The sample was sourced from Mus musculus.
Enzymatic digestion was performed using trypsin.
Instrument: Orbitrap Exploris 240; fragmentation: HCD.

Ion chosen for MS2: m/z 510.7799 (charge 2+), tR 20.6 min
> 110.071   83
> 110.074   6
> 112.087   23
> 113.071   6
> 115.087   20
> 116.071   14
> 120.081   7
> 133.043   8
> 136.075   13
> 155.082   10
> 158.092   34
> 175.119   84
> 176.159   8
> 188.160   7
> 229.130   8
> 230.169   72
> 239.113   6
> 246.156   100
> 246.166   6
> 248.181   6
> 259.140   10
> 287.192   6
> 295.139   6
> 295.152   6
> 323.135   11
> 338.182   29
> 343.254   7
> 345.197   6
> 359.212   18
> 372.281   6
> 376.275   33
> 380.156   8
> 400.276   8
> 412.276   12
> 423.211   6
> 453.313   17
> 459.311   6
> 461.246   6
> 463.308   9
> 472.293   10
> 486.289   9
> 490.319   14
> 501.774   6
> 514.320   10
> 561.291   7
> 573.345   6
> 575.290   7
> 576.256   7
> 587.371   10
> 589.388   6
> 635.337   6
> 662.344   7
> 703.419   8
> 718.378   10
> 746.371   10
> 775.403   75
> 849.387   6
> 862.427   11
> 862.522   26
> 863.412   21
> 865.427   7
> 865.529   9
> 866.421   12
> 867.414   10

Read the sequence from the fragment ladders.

The precursor, m/z 510.7799 with charge state 2+, has neutral mass 1019.545 Da.

y-ion series, C-terminus onward, starting at 19.018 (water plus a proton):
y1 175.119: +156.101 = R
y2 246.156: +71.037 = A
y? 662.344: +416.188 = residues left unassigned
How far from the last y ion to MH+? 358.21 = E with the terminal +229.16

Take a proton (1.007) as the start and read the b series from the N-terminus:
b1 359.212: +358.205 = E with the terminal +229.16
b2 472.293: +113.081 = L/I
b3 573.345: +101.052 = T
b5 775.403: +202.058 = a mass that would fit A + M, or D + S
The whole peptide (MH+ - H2O) lies 227.14 above the last b ion, matching a mass that would fit A + R, or L/I + N, or Q + V

Result: [TMT6plex]-ELT<202.058>AR, incomplete where a mass is shown. Leu and Ile weigh the same, so both are written L.

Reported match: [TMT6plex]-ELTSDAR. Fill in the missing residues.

202.058 = SD (calculated 202.059)
Total: 1019.545 Da calculated, 1019.545 Da from the precursor.

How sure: strong
Fragment matches: 112.087 [imm R-NH3], 158.092 [y1-NH3], 175.119 [y1], 229.130 [y2-NH3], 230.169 [whole tag], 246.156 [y2], 359.212 [b1], 472.293 [b2], 501.774 [parent-H2O++], 573.345 [b3], 662.344 [y6], 775.403 [b5]